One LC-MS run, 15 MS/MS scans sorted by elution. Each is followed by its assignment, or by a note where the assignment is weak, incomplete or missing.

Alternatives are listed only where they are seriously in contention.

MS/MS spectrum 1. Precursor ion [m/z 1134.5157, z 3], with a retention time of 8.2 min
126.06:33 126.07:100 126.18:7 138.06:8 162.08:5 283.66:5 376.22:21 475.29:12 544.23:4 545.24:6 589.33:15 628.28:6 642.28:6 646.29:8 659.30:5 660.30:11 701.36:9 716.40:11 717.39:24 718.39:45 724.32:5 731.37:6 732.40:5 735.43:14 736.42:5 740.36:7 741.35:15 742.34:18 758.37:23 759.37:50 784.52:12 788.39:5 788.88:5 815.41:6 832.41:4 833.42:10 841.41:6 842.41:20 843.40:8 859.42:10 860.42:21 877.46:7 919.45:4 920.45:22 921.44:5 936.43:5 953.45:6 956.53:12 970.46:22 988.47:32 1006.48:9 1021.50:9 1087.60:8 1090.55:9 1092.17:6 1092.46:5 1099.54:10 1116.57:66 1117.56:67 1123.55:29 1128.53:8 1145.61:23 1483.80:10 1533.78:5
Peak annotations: nothing assigned
Ranked matches: none found

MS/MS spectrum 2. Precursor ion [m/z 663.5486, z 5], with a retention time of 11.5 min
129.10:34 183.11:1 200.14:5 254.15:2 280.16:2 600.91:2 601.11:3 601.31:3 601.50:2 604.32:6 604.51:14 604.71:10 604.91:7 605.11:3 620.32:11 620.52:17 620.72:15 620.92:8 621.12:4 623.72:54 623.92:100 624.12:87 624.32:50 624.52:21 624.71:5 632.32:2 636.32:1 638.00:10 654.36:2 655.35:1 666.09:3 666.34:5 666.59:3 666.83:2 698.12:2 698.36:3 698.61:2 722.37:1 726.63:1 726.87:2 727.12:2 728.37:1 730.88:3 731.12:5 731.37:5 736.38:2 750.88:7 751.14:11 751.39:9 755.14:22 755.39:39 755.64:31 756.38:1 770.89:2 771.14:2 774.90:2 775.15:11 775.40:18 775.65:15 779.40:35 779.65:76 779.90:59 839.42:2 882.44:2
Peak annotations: nothing assigned
Ranked matches: no reliable match

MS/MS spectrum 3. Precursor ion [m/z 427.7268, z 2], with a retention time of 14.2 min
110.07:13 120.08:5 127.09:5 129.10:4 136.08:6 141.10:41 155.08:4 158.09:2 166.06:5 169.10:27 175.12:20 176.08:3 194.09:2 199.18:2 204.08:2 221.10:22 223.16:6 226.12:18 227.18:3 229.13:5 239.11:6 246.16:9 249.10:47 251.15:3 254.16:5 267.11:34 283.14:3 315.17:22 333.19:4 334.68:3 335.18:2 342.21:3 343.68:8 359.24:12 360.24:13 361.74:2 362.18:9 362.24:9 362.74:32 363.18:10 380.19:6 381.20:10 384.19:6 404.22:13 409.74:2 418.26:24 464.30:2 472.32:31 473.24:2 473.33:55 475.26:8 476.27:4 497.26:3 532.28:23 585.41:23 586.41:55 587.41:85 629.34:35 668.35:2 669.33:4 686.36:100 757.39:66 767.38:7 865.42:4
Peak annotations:
110.07 imm H
158.09 y1-NH3
175.12 y1
229.13 y2-NH3
239.11 a2
246.16 y2
249.10 b2-H2O
267.11 b2
315.17 y3-H2O
333.19 y3
Ranked matches: {"EHAALSAR": "low, 40%"}
Likely interfering peptide: EHILLAR [z=2] - y3 359.24, b3 380.19, y4 472.32, y5 585.41

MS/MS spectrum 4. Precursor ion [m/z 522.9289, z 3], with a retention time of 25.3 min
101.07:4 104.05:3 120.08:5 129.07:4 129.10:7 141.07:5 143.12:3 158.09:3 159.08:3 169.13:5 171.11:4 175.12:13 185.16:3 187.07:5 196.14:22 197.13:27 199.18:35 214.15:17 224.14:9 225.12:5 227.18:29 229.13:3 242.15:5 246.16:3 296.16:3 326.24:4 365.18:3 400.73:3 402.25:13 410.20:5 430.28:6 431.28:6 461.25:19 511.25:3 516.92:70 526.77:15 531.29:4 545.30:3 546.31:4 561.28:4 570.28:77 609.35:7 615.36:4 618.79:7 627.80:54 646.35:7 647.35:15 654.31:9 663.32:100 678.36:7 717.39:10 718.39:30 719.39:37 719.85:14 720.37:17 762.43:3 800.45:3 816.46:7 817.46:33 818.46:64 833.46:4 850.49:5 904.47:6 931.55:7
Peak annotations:
101.07 a1
104.05 imm M
120.08 imm F
143.12 int(VA-CO)
158.09 y1-NH3
159.08 int(AD-CO)
171.11 int(VA)
175.12 y1
187.07 int(AD)
214.15 a2
224.14 b2-H2O
225.12 b2-NH3
229.13 y2-NH3
242.15 b2
246.16 y2
296.16 b3-NH3
402.25 y4
410.20 b4-H2O
461.25 y8²⁺
516.92 parent-H2O³⁺
526.77 y9²⁺
531.29 y5
561.28 y10-H2O²⁺
570.28 y10²⁺
618.79 y11-H2O²⁺
627.80 y11²⁺
654.31 y12-H2O²⁺
663.32 y12²⁺
678.36 y6
719.85 y13²⁺
904.47 y8-NH3
Ranked matches: {"QLADSMSRFEGVAR": "high, 99%"}
Likely interfering peptide: LLVATDIAAR [z=2] - b2 227.18, b3 326.24, y4 430.28, y5 545.30, y6 646.35, y7 717.39, y8 816.46

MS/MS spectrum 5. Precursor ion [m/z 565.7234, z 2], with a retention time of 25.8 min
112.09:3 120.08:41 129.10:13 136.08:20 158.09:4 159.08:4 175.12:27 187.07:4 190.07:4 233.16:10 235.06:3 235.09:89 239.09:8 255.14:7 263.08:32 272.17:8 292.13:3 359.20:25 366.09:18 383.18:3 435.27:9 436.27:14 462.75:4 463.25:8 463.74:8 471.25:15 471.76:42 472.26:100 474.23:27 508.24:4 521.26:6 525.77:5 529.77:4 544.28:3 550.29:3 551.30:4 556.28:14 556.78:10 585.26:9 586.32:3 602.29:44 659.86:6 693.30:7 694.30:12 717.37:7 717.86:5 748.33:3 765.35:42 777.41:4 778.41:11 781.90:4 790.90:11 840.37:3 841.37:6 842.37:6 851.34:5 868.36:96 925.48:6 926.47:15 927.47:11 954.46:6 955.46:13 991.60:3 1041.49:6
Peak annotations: nothing assigned
Ranked matches: no confident match

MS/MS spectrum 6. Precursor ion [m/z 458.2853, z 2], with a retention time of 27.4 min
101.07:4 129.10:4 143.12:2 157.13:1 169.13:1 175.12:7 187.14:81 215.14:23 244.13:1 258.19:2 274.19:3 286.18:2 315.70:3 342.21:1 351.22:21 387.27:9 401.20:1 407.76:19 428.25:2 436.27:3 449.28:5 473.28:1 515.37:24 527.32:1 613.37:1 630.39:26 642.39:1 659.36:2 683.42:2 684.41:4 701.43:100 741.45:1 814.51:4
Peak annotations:
175.12 y1
187.14 a2
215.14 b2
286.18 b3
315.70 y6²⁺
342.21 y7-H2O²⁺
351.22 y7²⁺
449.28 parent-H2O²⁺
613.37 y6-NH3
630.39 y6
683.42 y7-H2O
684.41 y7-NH3
701.43 y7
741.45 b8
Ranked matches: {"ITALLATGR": "very low, 30%"}

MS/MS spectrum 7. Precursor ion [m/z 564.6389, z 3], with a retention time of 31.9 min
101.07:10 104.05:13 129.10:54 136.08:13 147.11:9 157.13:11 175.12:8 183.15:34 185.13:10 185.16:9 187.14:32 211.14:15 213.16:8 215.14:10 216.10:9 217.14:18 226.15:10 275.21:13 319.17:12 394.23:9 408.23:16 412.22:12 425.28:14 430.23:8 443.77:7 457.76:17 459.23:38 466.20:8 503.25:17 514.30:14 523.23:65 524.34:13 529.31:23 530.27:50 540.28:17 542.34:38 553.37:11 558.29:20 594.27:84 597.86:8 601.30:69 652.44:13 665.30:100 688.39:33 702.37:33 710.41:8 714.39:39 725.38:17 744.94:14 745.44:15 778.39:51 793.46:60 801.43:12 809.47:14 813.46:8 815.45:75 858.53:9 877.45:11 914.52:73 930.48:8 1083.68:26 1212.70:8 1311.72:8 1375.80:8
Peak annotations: nothing assigned
Ranked matches: none found
Several fragments fit a peptide of similar m/z: TLQSGAIPIYEPKLEELVKK [z=4] - y1 147.11, b2 215.14, y2 275.21, b4 430.23, b6 558.29, y6 745.44, y7 858.53, y9 1083.68

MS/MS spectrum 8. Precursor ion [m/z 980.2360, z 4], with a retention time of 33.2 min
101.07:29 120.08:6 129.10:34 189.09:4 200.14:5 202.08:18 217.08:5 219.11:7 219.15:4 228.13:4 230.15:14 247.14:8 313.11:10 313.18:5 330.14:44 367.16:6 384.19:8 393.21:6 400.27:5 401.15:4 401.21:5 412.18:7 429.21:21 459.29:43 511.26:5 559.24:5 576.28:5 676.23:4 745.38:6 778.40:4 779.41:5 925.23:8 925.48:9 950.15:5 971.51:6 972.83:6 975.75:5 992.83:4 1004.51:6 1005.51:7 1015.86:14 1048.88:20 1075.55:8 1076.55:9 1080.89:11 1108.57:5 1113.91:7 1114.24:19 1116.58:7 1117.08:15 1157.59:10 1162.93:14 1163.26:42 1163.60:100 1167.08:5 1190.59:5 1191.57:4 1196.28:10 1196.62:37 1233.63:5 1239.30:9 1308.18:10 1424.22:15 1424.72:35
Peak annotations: nothing assigned
Ranked matches: no confident match
Several fragments fit a peptide of similar m/z: SNQVFVYTKPGMDITPTVMKELNKDAPEGFDPSKK [z=4] - b2 202.08, b3 330.14, b4 429.21, y4 459.29, b5 576.28, y7 778.40, y9 1004.51, y10 1075.55

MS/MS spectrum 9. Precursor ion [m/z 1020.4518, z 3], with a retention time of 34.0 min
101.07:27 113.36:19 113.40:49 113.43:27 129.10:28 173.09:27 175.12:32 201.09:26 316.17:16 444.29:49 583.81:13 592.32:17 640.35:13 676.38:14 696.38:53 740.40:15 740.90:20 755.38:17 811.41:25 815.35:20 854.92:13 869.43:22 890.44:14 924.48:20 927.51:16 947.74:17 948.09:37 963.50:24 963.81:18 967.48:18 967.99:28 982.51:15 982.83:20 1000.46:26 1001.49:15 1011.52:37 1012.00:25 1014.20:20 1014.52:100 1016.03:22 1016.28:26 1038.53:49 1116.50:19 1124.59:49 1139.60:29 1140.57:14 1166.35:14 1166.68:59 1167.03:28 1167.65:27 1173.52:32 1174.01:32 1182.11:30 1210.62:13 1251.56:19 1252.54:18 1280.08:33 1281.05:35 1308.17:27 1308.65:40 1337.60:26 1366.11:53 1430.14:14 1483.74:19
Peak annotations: nothing assigned
Ranked matches: unassigned
Several fragments fit a peptide of similar m/z: LGPEEITRDIPNAGDEALKNLDHDGVIR [z=3] - y1 175.12, y4 444.29, y6 696.38, y7 811.41, b9 1011.52, y9 1038.53

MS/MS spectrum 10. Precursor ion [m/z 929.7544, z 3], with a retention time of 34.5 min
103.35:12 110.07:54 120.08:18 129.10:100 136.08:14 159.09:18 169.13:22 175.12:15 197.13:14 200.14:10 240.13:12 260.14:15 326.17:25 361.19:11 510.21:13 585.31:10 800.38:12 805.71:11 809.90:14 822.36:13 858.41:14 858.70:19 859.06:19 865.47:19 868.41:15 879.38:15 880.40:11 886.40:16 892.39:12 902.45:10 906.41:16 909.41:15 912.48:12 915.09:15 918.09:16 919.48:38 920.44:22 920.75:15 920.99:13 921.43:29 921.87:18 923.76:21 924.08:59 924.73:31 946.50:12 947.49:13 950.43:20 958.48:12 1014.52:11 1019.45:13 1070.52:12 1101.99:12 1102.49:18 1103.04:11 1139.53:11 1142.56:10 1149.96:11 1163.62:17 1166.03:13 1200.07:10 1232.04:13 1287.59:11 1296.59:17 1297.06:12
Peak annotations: nothing assigned
Ranked matches: no confident match

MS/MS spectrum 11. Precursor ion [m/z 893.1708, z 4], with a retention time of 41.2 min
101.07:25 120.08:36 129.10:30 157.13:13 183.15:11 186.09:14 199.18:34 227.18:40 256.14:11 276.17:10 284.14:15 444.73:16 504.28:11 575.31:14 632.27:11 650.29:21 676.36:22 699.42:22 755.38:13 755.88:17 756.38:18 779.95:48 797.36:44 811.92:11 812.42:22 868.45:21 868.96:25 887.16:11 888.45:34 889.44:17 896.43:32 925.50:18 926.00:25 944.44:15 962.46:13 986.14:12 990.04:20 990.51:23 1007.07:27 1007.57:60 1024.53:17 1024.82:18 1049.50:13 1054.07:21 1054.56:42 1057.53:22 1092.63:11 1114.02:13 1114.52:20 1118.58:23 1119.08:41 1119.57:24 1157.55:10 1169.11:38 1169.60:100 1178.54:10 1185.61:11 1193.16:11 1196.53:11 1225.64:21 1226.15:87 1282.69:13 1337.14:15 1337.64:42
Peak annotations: nothing assigned
Ranked matches: not identified

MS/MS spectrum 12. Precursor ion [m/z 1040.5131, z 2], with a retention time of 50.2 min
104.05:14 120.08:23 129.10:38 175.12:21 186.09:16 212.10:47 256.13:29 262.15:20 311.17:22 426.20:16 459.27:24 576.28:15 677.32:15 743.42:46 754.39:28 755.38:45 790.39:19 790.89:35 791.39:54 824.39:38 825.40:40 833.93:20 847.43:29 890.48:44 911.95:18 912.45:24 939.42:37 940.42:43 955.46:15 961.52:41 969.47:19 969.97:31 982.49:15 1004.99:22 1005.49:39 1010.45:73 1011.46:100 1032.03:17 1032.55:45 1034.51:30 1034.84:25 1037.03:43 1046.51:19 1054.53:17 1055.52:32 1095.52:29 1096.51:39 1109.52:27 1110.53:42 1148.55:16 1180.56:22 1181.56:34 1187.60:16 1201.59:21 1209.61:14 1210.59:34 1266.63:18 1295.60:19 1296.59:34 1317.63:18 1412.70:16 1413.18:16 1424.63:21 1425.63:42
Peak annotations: nothing assigned
Ranked matches: not identified

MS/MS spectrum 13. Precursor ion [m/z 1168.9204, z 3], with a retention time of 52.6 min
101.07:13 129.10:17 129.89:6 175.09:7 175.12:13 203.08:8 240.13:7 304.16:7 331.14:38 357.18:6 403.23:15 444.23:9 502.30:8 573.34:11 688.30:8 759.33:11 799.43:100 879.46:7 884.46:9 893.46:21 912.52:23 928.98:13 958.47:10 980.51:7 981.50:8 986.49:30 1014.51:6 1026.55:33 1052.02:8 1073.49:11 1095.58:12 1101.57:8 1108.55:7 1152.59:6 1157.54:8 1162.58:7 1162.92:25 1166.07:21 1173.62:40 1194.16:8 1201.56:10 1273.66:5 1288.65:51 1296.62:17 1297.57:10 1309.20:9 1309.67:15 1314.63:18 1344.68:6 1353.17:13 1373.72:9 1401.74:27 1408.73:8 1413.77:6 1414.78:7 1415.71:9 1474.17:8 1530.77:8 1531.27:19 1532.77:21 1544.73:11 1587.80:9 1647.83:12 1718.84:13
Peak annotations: nothing assigned
Ranked matches: unassigned

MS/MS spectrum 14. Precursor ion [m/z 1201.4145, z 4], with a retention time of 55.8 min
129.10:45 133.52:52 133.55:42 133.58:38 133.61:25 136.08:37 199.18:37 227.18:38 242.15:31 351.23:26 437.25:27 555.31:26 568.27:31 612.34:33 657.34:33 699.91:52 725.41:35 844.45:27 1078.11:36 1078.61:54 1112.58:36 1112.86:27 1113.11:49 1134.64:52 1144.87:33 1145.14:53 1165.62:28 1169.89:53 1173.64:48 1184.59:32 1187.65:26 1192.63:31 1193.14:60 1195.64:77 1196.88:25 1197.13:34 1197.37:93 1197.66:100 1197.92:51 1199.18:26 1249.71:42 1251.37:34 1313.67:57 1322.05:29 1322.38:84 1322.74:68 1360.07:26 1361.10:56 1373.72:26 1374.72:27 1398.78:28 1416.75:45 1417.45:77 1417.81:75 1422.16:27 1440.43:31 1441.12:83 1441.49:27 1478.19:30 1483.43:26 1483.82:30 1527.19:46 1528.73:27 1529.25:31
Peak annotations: nothing assigned
Ranked matches: unassigned

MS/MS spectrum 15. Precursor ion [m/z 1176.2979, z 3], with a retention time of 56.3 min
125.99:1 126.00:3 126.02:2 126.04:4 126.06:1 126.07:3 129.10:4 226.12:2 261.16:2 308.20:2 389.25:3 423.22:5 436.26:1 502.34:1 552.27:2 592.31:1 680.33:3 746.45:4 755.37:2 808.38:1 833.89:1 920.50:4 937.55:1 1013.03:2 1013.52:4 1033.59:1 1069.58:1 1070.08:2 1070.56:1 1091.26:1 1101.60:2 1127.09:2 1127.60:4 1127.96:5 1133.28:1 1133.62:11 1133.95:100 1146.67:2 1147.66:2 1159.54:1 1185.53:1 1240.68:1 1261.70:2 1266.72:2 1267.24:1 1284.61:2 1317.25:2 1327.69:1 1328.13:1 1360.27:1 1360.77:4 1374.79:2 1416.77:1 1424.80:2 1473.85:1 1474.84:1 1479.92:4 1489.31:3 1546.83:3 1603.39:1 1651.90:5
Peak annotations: nothing assigned
Ranked matches: none found

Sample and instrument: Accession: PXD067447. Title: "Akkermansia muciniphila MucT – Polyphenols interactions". Organism(s): Akkermansia muciniphila ATCC BAA-835. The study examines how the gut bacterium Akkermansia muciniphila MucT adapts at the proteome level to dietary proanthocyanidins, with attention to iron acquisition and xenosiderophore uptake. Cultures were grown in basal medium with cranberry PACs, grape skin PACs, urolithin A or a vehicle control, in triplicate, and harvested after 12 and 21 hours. The sample: strain: MucT (ATCC BAA-835); material: cells; medium: basal medium; treatment: vehicle control; time: 21 h. Protease for the digest: trypsin. Instrument and fragmentation method: Orbitrap Exploris 480, HCD.